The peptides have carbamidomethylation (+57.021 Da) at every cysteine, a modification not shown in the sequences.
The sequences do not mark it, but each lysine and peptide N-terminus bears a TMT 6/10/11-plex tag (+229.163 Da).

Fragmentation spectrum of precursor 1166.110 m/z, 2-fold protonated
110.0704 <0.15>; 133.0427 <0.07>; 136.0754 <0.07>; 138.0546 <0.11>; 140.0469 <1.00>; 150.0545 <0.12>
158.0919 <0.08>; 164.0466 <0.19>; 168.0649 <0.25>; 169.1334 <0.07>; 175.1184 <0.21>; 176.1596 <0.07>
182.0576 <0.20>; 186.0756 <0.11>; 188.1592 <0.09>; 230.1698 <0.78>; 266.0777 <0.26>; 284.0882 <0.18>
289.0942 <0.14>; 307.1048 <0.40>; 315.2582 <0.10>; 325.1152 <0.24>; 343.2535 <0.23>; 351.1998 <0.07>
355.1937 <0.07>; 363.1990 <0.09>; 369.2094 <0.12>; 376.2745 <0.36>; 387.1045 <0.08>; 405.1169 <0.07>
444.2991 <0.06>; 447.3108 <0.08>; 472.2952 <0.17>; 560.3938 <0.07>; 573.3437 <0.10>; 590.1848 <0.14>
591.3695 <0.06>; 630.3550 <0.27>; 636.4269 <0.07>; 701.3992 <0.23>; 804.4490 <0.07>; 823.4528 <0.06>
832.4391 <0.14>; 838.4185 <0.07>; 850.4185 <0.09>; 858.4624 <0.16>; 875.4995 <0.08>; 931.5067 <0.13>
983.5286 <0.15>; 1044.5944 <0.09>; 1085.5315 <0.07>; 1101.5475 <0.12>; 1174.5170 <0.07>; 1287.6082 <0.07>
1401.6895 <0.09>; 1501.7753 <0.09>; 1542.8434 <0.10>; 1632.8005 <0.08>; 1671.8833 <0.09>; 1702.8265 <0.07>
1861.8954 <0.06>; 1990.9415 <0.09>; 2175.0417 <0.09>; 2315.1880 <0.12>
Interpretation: LETQMVLADQDEVPVATSR - confident
Bonds covered: 12 of 18
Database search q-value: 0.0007
Protein match: Uncharacterized protein (NEMVEDRAFT_v1g241286, A7RX50)
Location: 674-692
Taxon: Nematostella vectensis
Precursor neutral mass: 2330.205 Da
Residues whose order the peaks leave open: A8-D9, Q10-D11, E12-V13, P14-A16, T17-S18
Interpreted peaks:
175.12  y1
363.20  y3
630.36  y6
858.46  y8
1101.55  y10
1287.61  y12
343.25  b1
472.30  b2
573.34  b3
701.40  b4
832.44  b5
931.51  b6
1044.59  b7
158.09  y1-NH3
315.26  a1
444.30  a2
804.45  a5
369.21  internal PVAT
230.17  whole tag

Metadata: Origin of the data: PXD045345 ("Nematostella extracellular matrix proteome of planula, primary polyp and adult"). The sample was taken from Nematostella vectensis. Experimental condition: material: decellularized mesoglea (extracellular matrix). Digestion was done with trypsin. Tandem mass spectra were obtained on Q Exactive.